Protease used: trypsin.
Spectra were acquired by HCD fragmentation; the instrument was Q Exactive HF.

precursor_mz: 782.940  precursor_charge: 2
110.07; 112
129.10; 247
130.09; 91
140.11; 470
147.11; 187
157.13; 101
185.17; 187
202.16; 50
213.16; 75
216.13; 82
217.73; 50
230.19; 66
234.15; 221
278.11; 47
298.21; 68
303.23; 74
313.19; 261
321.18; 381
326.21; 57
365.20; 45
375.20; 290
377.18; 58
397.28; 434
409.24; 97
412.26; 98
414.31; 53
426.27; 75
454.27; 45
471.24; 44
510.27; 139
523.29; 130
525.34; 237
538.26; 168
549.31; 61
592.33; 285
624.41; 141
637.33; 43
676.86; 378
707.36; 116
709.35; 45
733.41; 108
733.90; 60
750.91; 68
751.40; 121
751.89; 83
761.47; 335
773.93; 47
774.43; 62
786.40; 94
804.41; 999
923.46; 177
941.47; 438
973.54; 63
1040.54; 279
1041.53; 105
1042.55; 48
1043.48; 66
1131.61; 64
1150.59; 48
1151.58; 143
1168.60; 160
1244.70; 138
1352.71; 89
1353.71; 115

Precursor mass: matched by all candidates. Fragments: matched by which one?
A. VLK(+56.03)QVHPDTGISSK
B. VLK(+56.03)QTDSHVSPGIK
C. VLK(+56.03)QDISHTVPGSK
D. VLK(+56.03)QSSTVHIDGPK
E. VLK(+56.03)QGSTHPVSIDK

The answer is A, VLK(+56.03)QVHPDTGISSK. The b and y ion matches total 21 for A, 10 for B, 10 for C, 9 for D and 9 for E.

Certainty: 90%
Assignments: Imm-H (110.07) | y1-H2O (129.10) | y1-NH3 (130.09) | y1 (147.11) | a2 (185.17) | b2 (213.16) | y2-H2O (216.13) | y2 (234.15) | int LK(+56.03) (298.21) | int K(+56.03)Q (313.19) | y3 (321.18) | int QVH (365.20) | b3 (397.28) | int K(+56.03)QV (412.26) | int LK(+56.03)Q (426.27) | y9++ (471.24) | b4 (525.34) | int K(+56.03)QVH (549.31) | y6 (592.33) | b5 (624.41) | y12++ (676.86) | y7 (707.36) | y13++ (733.41) | b6 (761.47) | p-H2O++ (773.93) | p-NH3++ (774.43) | y8-H2O (786.40) | y8 (804.41) | y9-H2O (923.46) | y9 (941.47) | b8 (973.54) | y10 (1040.54) | b10 (1131.61) | y11-H2O (1150.59) | y11-NH3 (1151.58) | y11 (1168.60) | b11 (1244.70) | y12 (1352.71) | y12 iso1 (1353.71)